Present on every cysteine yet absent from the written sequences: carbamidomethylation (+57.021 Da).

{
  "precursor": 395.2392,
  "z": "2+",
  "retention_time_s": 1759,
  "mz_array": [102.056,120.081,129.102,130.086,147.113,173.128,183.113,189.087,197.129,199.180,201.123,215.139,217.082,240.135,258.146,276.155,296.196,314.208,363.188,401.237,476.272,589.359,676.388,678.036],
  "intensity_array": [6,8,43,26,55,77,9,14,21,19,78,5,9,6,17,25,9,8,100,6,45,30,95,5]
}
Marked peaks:
m/z 102.06: imm. E
m/z 129.10: y1-H2O+
m/z 130.09: y1-NH3+
m/z 147.11: y1+
m/z 173.13: a2+
m/z 183.11: b2-H2O+
m/z 189.09: int SE-CO
m/z 201.12: b2+
m/z 217.08: int SE
m/z 258.15: y2-H2O+
m/z 276.16: y2+
m/z 296.20: b3-H2O+
m/z 314.21: b3+
m/z 363.19: y3+
m/z 401.24: int SLIS
m/z 476.27: y4+
m/z 589.36: y5+
m/z 676.39: y6+
Candidate peptides:
* ISLISEK - fairly high, 95%
Elemental formula: C35H64N8O12
Calculated monoisotopic mass: 788.4644 Da
Intensity explained: 91%
Cleavages seen: 6 of 6
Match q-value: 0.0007
Neutral mass: 788.464 Da

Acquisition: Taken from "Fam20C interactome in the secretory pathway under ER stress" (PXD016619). The sample comes from Homo sapiens. Sample conditions: strain: HepG2; material: cells; genotype: FLAG-tagged Fam20C overexpression; extract: anti-FLAG immunoprecipitation, in-gel digest. The digest was prepared with trypsin. Spectra were acquired by HCD fragmentation; the instrument was Q Exactive.